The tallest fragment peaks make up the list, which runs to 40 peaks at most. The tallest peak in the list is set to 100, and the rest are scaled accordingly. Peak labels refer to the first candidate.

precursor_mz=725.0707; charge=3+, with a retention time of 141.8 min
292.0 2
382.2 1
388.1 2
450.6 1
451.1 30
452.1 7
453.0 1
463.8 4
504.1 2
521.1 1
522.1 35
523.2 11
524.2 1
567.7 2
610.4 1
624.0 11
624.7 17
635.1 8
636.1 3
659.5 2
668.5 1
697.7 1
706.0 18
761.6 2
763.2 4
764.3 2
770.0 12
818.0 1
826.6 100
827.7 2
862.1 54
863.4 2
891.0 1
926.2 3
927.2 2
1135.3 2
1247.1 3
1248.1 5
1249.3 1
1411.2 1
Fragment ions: y1 +K[+304.2071] = 451.1, y2 +A = 522.1, y3 +L = 635.1, y4 +Q = 763.2, y5 +Y = 926.2, y5^2+ = 463.8, b8^2+ = 567.7, b9^2+ +I = 624.7, b11^2+ +YQ = 770.0, b12^2+ +L = 826.6, b13^2+ +A = 862.1, y2-H2O = 504.1, b10^2+ or y9^2+ = 706.0, y1 M+1 = 452.1, y2 M+1 = 523.2, y3 M+1 = 636.1, y4 M+1 = 764.3, y5 M+1 = 927.2
Likeliest peptide: [+304.2071]-LAGTDEENIYQLAK[+304.2071]
Est. probability: 0.99
Share of listed intensity explained: 87%
Cleavages seen: 6 of 13
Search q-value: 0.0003
Measured neutral mass: 2172.190 Da

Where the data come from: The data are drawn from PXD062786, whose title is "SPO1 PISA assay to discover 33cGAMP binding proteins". The biological material was derived from Bacillus phage SPO1. The sample: material: phage-infected cell lysate; extract: soluble protein after heat treatment (PISA); multiplexed conditions: buffer control, 3′3′-cGAMP 200 µM, 3′3′-cGG 200 µM; heat gradient 48–58 °C. The peptides come from proteins digested with trypsin. Fragmentation: CID; instrument: Orbitrap Eclipse. Expect fragment mass errors of up to 0.5 m/z.